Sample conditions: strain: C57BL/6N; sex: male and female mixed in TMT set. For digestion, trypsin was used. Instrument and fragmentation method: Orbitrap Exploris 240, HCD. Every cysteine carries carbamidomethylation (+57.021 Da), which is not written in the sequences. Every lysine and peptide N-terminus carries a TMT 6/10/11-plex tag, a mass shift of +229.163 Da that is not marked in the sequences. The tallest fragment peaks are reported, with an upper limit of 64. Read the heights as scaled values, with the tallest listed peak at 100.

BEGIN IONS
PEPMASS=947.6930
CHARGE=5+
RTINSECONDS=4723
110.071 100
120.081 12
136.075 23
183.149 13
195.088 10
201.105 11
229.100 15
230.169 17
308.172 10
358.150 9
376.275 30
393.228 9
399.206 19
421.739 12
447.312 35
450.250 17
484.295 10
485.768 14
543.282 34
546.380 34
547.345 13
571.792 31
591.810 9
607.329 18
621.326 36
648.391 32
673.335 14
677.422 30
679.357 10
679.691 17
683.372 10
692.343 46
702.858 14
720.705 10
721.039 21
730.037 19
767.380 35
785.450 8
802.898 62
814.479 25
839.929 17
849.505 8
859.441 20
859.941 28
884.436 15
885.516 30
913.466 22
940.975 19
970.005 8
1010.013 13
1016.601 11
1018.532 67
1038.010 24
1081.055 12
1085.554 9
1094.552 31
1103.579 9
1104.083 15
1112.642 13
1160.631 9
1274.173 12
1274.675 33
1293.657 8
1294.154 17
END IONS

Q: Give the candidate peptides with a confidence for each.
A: AFVTHGGAN[Deamidated]GVYEAIYHGIPMIGIPLFGEQHDNIAHMVAK
How sure: very high

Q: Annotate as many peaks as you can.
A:
- 110.071: immonium H
- 1018.532: y16++
- 802.898: b14++
- 692.343: b18+++
- 621.326: b11++
- 447.312: y2
- 767.380: b13++
- 543.282: b9++
- 546.380: y3
- 1274.675: y21++ isotope
- 648.391: b4
- 1094.552: b19++
- 571.792: b10++
- 376.275: y1
- 885.516: y6
- 677.422: y4
- 859.941: b15++ isotope
- 814.479: y5
- 1038.010: b18++
- 136.075: immonium Y
- 913.466: y14++
- 859.441: b15++
- 730.037: b19+++
- 940.975: b16++
- 399.206: internal GIPM
- 839.929: y13++
- 679.691: y16+++ isotope
- 1294.154: b23++ isotope
- 450.250: b7++
- 230.169: cleaved tag
- 229.100: internal PM
- 1104.083: y18++ isotope
- 485.768: b8++
- 673.335: b17+++
- 702.858: b12++
- 1010.013: y16-NH3++
- 547.345: b3
- 1112.642: y8
- 421.739: b6++
- 1274.173: y21++
- 120.081: immonium F
- 201.105: internal PM-CO
- 195.088: internal HG
- 679.357: y16+++
- 308.172: internal HGI
- 358.150: internal YHG
- 393.228: b5++
- 1103.579: y18++
- 1085.554: b9
- 785.450: b5
- 1293.657: b23++
- 970.005: y15++

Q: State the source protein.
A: UDP-glucuronosyltransferase 2B17 (Ugt2b17, P17717), residues 371 to 410 (not unique: other genes encoding it, 1).

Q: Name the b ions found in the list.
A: b3, b4, b5, b6, b7, b8, b9, b10, b11, b12, b13, b14, b15, b16, b17, b18, b19 and b23.

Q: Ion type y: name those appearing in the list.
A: y1, y2, y3, y4, y5, y6, y8, y13, y14, y15, y16, y18 and y21.